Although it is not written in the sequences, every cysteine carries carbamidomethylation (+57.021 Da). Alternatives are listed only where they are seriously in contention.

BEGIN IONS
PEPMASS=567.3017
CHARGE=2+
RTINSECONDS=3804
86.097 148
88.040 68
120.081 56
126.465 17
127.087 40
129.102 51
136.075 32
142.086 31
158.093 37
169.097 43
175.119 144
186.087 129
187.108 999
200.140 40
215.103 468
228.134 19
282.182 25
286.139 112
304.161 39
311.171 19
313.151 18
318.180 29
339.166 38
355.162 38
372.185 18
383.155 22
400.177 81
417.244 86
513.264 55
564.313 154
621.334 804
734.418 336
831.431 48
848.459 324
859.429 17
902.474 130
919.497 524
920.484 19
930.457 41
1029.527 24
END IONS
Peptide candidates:
#1 DVANLGFLER (0.99)
Modified residues: none
Calculated mass: 1132.5877 Da
Error: +1.0 ppm
Intensity explained: 92%
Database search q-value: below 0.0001
Residues whose order the peaks leave open: D1-V2
Assigned peaks: 187.108 = a2; 621.334 = y5; 919.497 = y8; 215.103 = b2; 734.418 = y6; 848.459 = y7; 564.313 = y4; 86.097 = imm L/I; 175.119 = y1; 902.474 = y8-NH3; 186.087 = int AN; 286.139 = b3; 417.244 = y3; 400.177 = b4; 88.040 = a1; 120.081 = imm F; 513.264 = b5; 831.431 = y7-NH3; 200.140 = int NL-CO; 304.161 = y2; 158.093 = y1-NH3; 318.180 = int LGF; 383.155 = b4-NH3; 228.134 = int NL; 311.171 = y5^2; 372.185 = a4

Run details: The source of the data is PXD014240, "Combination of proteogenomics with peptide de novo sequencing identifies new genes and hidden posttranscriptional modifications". The sample analysed here came from Sordaria macrospora. Experimental condition: strain: R19027 (wild type); genotype: wild type; genome: PRJNA391581; material: mycelium; time: 7 days; medium: BMM liquid medium; method: trypsin digestion, pH 8. Proteolysis: trypsin.